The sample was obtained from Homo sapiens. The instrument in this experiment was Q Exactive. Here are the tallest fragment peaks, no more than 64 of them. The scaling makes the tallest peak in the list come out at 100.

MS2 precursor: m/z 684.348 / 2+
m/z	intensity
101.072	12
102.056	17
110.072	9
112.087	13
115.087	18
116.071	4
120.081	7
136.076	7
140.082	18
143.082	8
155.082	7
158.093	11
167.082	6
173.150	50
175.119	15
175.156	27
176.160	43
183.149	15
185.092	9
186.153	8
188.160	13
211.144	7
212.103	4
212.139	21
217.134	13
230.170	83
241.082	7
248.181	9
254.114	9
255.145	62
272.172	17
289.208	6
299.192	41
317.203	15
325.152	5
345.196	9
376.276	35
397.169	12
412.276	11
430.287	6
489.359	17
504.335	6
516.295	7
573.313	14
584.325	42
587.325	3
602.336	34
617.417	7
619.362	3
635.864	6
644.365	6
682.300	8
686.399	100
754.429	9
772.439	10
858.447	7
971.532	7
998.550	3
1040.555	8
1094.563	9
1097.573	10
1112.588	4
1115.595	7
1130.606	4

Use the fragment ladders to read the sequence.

The uncharged mass of the precursor at m/z 684.348 (2+) is 1366.681 Da.

y series, C-terminal residue first, counted from water plus a proton (19.018):
y1 175.119: +156.101 = R
y2 272.172: +97.053 = P
y4 516.295: +244.123 = a mass that would fit F + P, or L/I + M
y5 573.313: +57.018 = G
y6 686.399: +113.086 = L/I
y8 858.447: +172.048 = a mass that would fit D + G
y9 971.532: +113.085 = L/I
Intact peptide (MH+) less the final y ion: 396.16 = S(+79.97) with the terminal +229.16

b series from the N-terminal end, starting value H+ (1.007):
b1 397.169: +396.162 = S(+79.97) with the terminal +229.16
b? 682.300: +285.131 = a mass that would fit E + R, or V + W

Combined: [+229.1629]-S[+79.9663]L(172.048 Da)LG(244.123 Da)PR. These steps give only the mass of each gap. Any L could be I.

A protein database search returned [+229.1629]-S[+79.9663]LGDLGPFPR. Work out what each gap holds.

172.048: GD, 172.048 by calculation
244.123: PF, 244.121 by calculation
The peptide's calculated mass is 1366.685 Da.

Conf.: almost certain, 99%
Fragment ions: 112.087 = immonium R-NH3 | 120.081 = immonium F | 158.093 = y1-NH3 | 175.119 = y1 | 230.170 = cleaved tag | 255.145 = y2-NH3 | 272.172 = y2 | 397.169 = b1 | 412.276 = b2-H3PO4 | 516.295 = y4 | 573.313 = y5 | 584.325 = b4-H3PO4 | 682.300 = b4 | 686.399 = y6 | 754.429 = b6-H3PO4 | 858.447 = y8 | 971.532 = y9 | 998.550 = b8-H3PO4